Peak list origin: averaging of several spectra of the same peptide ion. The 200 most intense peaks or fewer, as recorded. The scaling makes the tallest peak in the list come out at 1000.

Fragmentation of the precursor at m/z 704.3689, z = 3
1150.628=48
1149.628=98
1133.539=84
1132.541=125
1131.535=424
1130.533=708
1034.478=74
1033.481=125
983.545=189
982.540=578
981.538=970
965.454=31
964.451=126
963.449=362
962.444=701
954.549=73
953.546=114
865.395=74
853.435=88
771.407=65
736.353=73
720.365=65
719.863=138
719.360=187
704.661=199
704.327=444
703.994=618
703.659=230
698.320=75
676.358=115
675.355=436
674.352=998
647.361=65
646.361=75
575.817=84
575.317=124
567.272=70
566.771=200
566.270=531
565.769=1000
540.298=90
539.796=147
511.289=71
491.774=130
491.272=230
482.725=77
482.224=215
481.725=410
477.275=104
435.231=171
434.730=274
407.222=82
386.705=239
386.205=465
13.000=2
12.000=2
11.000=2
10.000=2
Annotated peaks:
b7²⁺: 386.205
b7²⁺ iso1: 386.705
y3: 407.222
b8²⁺: 434.730
b8²⁺ iso1: 435.231
y8²⁺: 481.725
y8²⁺ iso1: 482.224
y8²⁺ iso2: 482.725
b9²⁺: 491.272
b9²⁺ iso1: 491.774
b5: 511.289
b10²⁺: 539.796
b10²⁺ iso1: 540.298
y10²⁺: 565.769
y10²⁺ iso1: 566.270
y10²⁺ iso2: 566.771
y10²⁺ iso3: 567.272
b11²⁺: 575.317
b11²⁺ iso1: 575.817
a6: 646.361
a6 iso1: 647.361
b6: 674.352
b6 iso1: 675.355
b6 iso2: 676.358
y13²⁺: 719.360
y13²⁺ iso1: 719.863
y13²⁺ iso2: 720.365
y6: 736.353
b7: 771.407
y7: 865.395
a9: 953.546
a9 iso1: 954.549
y8: 962.444
y8 iso1: 963.449
y8 iso2: 964.451
y8 iso3: 965.454
b9: 981.538
b9 iso1: 982.540
b9 iso2: 983.545
y9: 1033.481
y9 iso1: 1034.478
y10: 1130.533
y10 iso1: 1131.535
y10 iso2: 1132.541
y10 iso3: 1133.539
b11: 1149.628
b11 iso1: 1150.628
Matches:
  RPLGSYPPLPAPENNTPYK | 99%
Modifications: none
Calculated mass: 2110.0847 Da
Bond coverage: 10 of 18
Order taken from the database: R1-S5, N14-T16, P17-K19

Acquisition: Species of origin: Zea mays. Fragmented by CID.